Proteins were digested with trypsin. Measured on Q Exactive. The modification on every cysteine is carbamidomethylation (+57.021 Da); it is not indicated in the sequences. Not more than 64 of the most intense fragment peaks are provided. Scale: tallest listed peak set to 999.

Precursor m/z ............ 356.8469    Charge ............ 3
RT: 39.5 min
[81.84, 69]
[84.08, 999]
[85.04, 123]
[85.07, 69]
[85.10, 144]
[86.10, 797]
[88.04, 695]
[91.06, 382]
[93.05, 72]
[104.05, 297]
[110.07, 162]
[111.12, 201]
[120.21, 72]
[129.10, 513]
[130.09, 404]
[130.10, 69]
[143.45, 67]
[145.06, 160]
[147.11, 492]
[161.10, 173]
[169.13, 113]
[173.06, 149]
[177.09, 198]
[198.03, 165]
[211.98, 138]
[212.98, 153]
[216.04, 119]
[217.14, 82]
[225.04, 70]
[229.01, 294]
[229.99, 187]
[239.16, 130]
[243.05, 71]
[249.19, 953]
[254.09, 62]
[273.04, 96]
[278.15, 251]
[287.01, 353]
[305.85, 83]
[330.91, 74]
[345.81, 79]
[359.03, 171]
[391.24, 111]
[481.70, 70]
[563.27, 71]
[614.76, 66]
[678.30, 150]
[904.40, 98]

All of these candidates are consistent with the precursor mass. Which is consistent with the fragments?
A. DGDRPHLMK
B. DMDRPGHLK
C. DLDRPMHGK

A. The b and y ions that match come to 5 for A, 1 for B and 1 for C.

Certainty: 95%
Peak annotations: 84.08 = immonium K-NH3; 86.10 = immonium L/I; 88.04 = a1; 104.05 = immonium M; 110.07 = immonium H; 129.10 = y1-H2O; 130.09 = y1-NH3; 145.06 = a2; 147.11 = y1; 173.06 = b2; 278.15 = y2; 391.24 = y3; 678.30 = b6; 904.40 = b8-H2O